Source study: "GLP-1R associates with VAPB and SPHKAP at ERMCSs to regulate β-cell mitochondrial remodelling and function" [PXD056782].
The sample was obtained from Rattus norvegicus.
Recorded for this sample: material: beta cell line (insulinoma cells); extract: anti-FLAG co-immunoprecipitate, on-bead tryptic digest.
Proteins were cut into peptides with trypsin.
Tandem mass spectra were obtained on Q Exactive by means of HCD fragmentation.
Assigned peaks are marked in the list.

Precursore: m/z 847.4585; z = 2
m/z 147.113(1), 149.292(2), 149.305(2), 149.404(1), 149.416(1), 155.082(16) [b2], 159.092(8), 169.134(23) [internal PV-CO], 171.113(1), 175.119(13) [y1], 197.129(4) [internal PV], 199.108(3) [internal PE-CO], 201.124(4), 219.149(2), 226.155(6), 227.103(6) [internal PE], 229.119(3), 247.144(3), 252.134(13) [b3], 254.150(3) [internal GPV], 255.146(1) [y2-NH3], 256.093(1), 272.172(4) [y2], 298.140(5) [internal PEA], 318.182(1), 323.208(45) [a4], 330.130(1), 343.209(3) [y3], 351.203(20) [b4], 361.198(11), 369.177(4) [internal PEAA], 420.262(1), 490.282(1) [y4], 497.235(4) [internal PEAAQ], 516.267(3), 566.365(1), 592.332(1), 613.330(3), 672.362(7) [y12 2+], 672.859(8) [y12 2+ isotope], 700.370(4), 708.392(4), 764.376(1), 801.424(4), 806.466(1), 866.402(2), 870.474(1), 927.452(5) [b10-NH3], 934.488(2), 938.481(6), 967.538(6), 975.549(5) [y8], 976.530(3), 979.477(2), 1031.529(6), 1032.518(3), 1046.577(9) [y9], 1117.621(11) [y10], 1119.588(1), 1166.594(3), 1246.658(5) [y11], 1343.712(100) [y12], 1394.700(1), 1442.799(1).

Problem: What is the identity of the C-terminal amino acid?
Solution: The residue is arginine (R).

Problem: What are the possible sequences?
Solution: PGPVPEAAQPFLFAPR
Reliability: 0.99
Runners-up: none close

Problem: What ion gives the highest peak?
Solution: That's y12 at m/z 1343.712, in other words the last 12 residues (PEAAQPFLFAPR), charge 1+.